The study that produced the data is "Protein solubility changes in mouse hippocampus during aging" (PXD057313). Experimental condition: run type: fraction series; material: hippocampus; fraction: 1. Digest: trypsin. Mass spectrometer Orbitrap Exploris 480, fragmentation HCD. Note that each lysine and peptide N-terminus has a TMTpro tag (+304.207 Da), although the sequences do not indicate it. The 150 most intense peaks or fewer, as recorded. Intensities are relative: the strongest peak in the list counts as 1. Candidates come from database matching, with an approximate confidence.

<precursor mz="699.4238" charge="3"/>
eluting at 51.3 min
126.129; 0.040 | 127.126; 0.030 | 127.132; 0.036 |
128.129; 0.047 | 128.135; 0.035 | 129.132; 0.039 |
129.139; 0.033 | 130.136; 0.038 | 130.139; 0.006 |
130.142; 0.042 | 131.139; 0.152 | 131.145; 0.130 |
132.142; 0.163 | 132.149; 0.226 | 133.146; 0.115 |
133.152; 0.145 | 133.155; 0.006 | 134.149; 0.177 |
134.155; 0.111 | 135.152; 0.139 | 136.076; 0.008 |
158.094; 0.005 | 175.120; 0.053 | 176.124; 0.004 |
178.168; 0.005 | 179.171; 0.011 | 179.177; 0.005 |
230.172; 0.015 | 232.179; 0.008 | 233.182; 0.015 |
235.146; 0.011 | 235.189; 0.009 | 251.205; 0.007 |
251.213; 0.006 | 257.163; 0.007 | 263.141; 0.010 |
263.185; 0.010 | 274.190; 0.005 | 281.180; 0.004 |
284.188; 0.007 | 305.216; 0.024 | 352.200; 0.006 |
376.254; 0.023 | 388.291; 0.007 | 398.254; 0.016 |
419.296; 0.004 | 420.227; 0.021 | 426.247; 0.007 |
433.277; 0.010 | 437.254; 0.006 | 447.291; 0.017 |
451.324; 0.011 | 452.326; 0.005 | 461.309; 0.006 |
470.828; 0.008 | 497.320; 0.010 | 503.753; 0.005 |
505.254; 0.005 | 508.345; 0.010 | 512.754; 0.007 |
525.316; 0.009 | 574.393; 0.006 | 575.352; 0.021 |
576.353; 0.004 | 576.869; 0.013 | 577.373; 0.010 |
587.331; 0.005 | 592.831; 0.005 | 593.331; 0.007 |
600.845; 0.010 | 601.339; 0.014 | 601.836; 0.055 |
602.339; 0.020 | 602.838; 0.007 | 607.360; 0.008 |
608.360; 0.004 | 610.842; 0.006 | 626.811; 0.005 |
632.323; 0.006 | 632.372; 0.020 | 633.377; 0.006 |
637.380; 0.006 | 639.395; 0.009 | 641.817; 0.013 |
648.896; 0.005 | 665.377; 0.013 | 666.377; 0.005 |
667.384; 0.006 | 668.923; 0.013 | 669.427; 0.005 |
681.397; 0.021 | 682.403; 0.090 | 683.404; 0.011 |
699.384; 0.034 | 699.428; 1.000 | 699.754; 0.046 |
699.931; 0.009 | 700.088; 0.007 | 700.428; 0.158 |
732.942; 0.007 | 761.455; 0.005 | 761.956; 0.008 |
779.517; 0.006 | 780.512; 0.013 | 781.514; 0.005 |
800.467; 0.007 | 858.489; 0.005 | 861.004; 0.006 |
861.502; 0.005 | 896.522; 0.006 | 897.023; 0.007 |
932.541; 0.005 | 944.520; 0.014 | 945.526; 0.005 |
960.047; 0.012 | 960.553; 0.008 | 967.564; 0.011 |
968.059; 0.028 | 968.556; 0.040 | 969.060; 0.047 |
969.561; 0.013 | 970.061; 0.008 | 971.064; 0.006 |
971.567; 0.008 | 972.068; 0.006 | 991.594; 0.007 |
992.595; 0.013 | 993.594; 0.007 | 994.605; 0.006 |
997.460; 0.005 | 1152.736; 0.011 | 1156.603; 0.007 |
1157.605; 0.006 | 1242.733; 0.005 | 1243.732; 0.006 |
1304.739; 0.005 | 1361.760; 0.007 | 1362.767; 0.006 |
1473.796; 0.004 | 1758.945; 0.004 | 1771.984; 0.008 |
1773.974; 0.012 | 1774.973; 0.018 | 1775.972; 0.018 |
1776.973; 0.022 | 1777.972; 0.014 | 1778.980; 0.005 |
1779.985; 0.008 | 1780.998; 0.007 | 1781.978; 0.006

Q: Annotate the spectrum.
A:
tag reporter 126.129
tag reporter 127.126
tag reporter 127.132
tag reporter 128.129
tag reporter 128.135
tag reporter 129.132
tag reporter 129.139
tag reporter 130.136
tag reporter 130.139
tag reporter 130.142
tag reporter 131.139
tag reporter 131.145
tag reporter 132.142
tag reporter 132.149
tag reporter 133.146
tag reporter 133.152
tag reporter 133.155
tag reporter 134.149
tag reporter 134.155
tag reporter 135.152
tag ion 305.216
b1 376.254
a2 419.296
b2 447.291
y1 451.324
y1 isotope 452.326
y3^2+ 470.828
y2 508.345
b3 575.352
b3 isotope 576.353
y5^2+ 576.869
y5^2+ isotope 577.373
b4 632.372
b4 isotope 633.377
y7^2+ 648.896
y9^2+ 732.942
y10^2+ 761.455
y10^2+ isotope 761.956
b6 800.467
y12^2+ 861.004
y12^2+ isotope 861.502
b8 944.520
b8 isotope 945.526
y5 1152.736
b10 1156.603
b10 isotope 1157.605

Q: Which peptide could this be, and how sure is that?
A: AAQGPAGSPDKGK 90%

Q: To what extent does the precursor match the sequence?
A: Error in ppm: +13.7 (calculated m/z 699.4142).

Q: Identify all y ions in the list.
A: y1, y2, y3, y5, y7, y9, y10 and y12.

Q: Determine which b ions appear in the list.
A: b1, b2, b3, b4, b6, b8 and b10.